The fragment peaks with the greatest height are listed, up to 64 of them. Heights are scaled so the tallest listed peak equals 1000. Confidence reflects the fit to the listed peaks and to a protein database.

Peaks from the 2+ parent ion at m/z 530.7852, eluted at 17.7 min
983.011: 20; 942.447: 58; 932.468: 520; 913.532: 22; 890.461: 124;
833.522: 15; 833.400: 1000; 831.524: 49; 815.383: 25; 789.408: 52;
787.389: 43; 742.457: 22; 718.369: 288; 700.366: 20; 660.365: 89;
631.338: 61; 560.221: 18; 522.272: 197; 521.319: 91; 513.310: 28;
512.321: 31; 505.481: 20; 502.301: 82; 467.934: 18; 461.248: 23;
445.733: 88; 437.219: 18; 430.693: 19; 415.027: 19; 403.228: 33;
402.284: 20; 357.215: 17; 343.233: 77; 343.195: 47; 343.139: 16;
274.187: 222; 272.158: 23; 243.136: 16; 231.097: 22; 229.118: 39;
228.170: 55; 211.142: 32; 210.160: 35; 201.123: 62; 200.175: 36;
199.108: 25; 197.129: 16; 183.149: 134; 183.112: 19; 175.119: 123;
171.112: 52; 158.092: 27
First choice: KVDSEVEVR
Posterior probability: 99%
Other contenders: none
Elemental formula: C44H77N13O17
Mass error: -0.2 ppm
Share of listed intensity explained: 70%
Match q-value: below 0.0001
Protein: Homoserine dehydrogenase (thrA, O67677)
Precursor neutral mass: 1059.556 Da
Stretches of unproven order: none
Marked peaks: 175.119 y1 +R, 274.187 y2 +V, 403.228 y3 +E, 502.301 y4 +V, 631.338 y5 +E, 718.369 y6 +S, 833.400 y7 +D, 932.468 y8 +V, 228.170 b2 +KV, 343.195 b3 +D, 787.389 b7, 158.092 y1-NH3, 243.136 y4-NH3 2+, 700.366 y6-H2O, 815.383 y7-H2O, 210.160 b2-H2O, 211.142 b2-NH3, 200.175 a2, 522.272 prec-NH3 2+, 201.123 EV-CO internal, 229.118 EV internal

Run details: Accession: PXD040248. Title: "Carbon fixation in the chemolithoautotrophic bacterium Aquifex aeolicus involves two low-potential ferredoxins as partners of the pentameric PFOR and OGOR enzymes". The sample is from Aquifex aeolicus. Cleaved with trypsin. The mass spectrometer used was Q Exactive, with HCD as the fragmentation method.